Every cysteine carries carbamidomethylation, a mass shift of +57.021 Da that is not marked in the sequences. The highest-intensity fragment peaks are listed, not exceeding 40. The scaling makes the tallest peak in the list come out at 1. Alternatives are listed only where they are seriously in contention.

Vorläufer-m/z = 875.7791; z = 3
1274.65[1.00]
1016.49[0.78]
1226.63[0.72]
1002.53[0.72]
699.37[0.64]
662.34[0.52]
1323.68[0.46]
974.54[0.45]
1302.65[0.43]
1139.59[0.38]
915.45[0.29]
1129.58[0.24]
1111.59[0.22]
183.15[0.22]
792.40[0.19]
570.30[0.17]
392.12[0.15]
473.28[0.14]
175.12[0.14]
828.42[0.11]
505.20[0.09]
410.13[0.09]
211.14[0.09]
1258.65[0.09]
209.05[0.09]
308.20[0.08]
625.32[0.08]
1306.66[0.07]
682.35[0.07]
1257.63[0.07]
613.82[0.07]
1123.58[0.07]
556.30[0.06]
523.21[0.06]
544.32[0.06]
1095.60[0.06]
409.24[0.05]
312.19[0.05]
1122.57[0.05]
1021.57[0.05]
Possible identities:
#1 EGNSILRPIHYPPITSEPENAIR with a sodium ion in place of a proton (+21.982 Da) (unlocalised) (90%)
Taxon: Flavobacterium johnsoniae
Explained peaks:
ion	m/z
y1	175.12
y4	473.28
y6	699.37
y7	828.42
y8	915.45
y9	1016.49
y10	1129.58
y11	1226.63
y11^2	613.82
y12	1323.68
y12^2	662.34
b2	209.05
b4	410.13
b5	523.21
b7	792.40
b9	1002.53
b10	1139.59
b10^2	570.30
b11	1302.65
y6-17	682.35
y12-17	1306.66
b4-18	392.12
b5-18	505.20
b10-17	1122.57
a9	974.54
a10	1111.59
a11	1274.65
PI-28 internal	183.15
PI internal	211.14
PPI internal	308.20
PIT internal	312.19
PPIT internal	409.24
PPITSE internal	625.32

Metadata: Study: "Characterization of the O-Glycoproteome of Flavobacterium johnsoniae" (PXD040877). Source species: Flavobacterium johnsoniae UW101. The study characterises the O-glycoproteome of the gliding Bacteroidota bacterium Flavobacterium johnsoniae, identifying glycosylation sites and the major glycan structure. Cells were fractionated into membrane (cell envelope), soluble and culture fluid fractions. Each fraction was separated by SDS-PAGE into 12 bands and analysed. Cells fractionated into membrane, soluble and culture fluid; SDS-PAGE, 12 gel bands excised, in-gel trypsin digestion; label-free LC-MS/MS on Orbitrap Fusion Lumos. Experimental condition: strain: UW101; material: soluble fraction; extract: SDS-PAGE gel bands, trypsin digest. Proteolysis was carried out with trypsin. Spectra from Orbitrap Fusion Lumos.